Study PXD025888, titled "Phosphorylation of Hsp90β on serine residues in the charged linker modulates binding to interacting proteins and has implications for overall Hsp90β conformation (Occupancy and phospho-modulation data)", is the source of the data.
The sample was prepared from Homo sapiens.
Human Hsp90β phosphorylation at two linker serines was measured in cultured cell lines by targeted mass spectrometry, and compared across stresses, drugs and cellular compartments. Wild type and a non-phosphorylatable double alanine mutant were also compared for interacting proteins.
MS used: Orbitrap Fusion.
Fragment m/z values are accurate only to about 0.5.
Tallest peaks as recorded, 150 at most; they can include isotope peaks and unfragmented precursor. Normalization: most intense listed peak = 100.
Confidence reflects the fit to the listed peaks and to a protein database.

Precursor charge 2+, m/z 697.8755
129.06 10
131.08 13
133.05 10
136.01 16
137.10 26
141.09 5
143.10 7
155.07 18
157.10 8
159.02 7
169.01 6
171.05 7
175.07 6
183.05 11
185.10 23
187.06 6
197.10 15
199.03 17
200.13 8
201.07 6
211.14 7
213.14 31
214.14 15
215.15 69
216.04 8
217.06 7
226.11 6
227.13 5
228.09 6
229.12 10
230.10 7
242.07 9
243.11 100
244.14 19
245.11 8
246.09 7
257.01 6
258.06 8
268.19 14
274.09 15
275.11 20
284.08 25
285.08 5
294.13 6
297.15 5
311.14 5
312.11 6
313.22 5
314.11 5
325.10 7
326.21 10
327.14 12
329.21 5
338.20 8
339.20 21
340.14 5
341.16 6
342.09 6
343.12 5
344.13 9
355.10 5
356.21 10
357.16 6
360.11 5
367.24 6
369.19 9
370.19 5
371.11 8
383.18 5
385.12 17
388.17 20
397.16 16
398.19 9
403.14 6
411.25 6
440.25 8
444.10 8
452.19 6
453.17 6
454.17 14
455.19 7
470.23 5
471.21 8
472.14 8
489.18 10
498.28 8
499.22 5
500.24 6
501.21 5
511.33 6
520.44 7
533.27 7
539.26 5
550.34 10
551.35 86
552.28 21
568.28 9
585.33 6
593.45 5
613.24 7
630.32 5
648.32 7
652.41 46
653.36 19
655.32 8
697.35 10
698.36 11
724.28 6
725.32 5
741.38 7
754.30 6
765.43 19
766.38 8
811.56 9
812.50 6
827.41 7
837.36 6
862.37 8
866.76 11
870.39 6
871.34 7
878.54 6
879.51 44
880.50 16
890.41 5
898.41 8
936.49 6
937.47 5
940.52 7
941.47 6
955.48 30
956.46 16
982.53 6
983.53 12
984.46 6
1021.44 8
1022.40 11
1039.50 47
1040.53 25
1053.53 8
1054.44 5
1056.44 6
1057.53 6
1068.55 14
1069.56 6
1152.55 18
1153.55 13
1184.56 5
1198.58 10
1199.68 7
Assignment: LEIC[Carbamidomethyl]NLTPDALK[Label:13C(6)15N(2)]
Match probability: 0.99
Alternative assignments: nothing close
Elemental formula: C54[13C]6H103N13[15N]2O20S
Calculated monoisotopic mass: 1393.7367 Da
Precursor error: -0.1 ppm
Intensity explained: 39%
Bonds covered: 10 of 11
Source protein: Calpain-1 catalytic subunit (CAPN1, P07384)
Protein's organism: Homo sapiens
Order taken from the database: L1-E2
Interpreted peaks:
mz,ion
137.10,y1-18
155.07,y1
215.15,a2
243.11,b2
268.19,y2
338.20,b3-18
339.20,y3
356.21,b3
454.17,y4
498.28,b4-18
533.27,y5-18
551.35,y5
552.28,y5 isotope
613.24,b5-17
630.32,b5
652.41,y6
653.36,y6 isotope
765.43,y7
766.38,y7 isotope
827.41,b7-17
879.51,y8
880.50,y8 isotope
941.47,b8
1039.50,y9
1040.53,y9 isotope
1056.44,b9
1152.55,y10
1153.55,y10 isotope